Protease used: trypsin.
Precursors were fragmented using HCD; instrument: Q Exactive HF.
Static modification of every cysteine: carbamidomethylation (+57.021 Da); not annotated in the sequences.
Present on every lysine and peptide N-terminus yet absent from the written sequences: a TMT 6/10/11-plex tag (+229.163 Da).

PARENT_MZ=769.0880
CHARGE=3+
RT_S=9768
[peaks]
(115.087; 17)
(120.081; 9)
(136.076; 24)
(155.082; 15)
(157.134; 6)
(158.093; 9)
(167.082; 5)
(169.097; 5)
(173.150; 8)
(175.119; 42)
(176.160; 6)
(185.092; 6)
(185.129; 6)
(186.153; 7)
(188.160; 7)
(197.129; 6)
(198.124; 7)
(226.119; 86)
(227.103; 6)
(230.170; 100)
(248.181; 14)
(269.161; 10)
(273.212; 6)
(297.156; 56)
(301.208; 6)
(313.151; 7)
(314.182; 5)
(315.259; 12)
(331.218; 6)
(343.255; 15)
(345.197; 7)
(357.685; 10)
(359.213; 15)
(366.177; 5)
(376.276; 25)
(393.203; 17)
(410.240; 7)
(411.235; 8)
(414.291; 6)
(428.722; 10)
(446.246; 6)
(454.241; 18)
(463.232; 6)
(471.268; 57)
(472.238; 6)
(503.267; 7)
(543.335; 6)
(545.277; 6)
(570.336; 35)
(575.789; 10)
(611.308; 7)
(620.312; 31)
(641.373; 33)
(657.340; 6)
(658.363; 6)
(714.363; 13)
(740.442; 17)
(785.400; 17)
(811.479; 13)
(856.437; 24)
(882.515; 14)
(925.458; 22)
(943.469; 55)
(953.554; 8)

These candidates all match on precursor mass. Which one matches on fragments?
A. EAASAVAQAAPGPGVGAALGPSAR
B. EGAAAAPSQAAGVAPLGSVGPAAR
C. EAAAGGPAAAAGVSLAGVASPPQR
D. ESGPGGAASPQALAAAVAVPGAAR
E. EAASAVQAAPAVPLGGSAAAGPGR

D, sequence ESGPGGAASPQALAAAVAVPGAAR. Counting the matched b and y ions gives 2 for A, 4 for B, 2 for C, 16 for D and 2 for E.

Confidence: 99%
Fragment matches: 175.119 = y1 | 471.268 = y5 | 570.336 = y6 | 641.373 = y7 | 740.442 = y8 | 811.479 = y9 | 882.515 = y10 | 953.554 = y11 | 359.213 = b1 | 446.246 = b2 | 503.267 = b3 | 657.340 = b5 | 714.363 = b6 | 785.400 = b7 | 856.437 = b8 | 943.469 = b9 | 158.093 = y1-17 | 454.241 = y5-17 | 925.458 = b9-18 | 331.218 = a1 | 226.119 = int PGA | 297.156 = int PQA | 313.151 = int SPQ | 410.240 = int PQAL | 230.170 = intact tag